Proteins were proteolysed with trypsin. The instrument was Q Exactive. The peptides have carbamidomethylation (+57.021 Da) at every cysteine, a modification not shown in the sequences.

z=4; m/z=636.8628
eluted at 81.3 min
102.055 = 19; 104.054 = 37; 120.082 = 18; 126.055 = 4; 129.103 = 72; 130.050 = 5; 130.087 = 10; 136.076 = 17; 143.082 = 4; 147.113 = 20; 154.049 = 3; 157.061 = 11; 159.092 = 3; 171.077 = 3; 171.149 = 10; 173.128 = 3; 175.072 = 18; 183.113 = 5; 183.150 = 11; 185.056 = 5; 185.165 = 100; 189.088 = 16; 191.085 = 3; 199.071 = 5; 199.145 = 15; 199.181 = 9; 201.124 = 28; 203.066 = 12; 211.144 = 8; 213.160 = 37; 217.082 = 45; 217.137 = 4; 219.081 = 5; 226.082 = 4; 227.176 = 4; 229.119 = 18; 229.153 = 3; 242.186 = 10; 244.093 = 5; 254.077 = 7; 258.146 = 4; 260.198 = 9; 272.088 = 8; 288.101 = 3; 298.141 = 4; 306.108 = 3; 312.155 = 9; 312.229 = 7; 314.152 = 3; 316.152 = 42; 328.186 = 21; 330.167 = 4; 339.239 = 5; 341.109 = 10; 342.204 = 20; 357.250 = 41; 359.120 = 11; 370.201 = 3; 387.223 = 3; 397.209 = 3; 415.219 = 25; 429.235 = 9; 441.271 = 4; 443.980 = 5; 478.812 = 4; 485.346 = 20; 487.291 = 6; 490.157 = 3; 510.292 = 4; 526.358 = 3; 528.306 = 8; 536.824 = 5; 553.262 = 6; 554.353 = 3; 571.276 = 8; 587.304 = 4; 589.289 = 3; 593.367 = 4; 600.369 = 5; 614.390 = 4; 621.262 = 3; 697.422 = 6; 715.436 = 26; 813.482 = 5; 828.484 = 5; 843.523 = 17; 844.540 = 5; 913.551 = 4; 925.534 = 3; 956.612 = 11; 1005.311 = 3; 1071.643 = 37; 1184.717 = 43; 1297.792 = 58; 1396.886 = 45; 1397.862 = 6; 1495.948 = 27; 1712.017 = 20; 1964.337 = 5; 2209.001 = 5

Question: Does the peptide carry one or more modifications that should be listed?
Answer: Nope.

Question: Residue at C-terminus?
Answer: Lysine, K.

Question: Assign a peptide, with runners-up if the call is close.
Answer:
* VIDSSSMLSEVVLLDLKTEKPLK	secure

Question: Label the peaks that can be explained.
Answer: a2 at 185.165, y1-H2O at 129.103, y12 at 1396.886, int SE at 217.082, y10 at 1184.717, int IDS at 316.152, y3 at 357.250, y9 at 1071.643, immonium M at 104.054, b2 at 213.160, int LS at 201.124, y13 at 1495.948, y6 at 715.436, b4 at 415.219, b3 at 328.186, y1 at 147.113, y15 at 1712.017, y4 at 485.346, int LLD at 342.204, immonium E at 102.055, int SS at 175.072, int ID at 229.119, y7 at 843.523, int SE-CO at 189.088, int VV at 199.145, int DS at 203.066, int PL-CO at 183.150, y8 at 956.612, int SS-H2O at 157.061, int VV-CO at 171.149, y2-H2O at 242.186, y1-NH3 at 130.087, int LSEV at 429.235, y2 at 260.198, int LSE-H2O at 312.155, int LL-CO at 199.181, b6-H2O at 571.276, int PL at 211.144, int VVL at 312.229, int KTEK at 487.291, y6-H2O at 697.422, int DS-H2O at 185.056, int LS-H2O at 183.113, y3-H2O at 339.239, int SM at 219.081, int SE-H2O at 199.071, int LSE at 330.167, int IDS-H2O at 298.141, int EVVL at 441.271, y8(2+) at 478.812, int LL at 227.176, int EK at 258.146, y5 at 614.390, b4-H2O at 397.209, b6 at 589.289, int LS-CO at 173.128, int SM-CO at 191.085, a4 at 387.223

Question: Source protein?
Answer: P83100 family protein (HMPREF9195_00864, A0AA87NV34, Treponema medium), residues 441 to 463.